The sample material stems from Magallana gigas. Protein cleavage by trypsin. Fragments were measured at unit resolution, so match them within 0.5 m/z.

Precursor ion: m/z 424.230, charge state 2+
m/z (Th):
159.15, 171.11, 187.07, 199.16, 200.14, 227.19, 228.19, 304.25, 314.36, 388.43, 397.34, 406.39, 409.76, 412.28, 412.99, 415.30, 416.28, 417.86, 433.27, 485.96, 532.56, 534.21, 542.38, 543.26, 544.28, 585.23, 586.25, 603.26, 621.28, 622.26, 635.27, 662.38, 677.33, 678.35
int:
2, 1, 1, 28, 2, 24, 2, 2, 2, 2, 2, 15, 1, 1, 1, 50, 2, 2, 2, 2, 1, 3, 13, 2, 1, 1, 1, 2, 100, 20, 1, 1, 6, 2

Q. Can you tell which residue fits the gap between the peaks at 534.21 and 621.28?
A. They sit 87.07 apart, and that matches serine (S) (residue mass 87.03).

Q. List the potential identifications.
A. LISTEER, 0.99

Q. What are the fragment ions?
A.
  621.28 y5
  199.16 a2
  227.19 b2
  622.26 y5 isotope
  534.21 y4

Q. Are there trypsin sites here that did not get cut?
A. No.

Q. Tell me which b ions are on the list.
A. b2.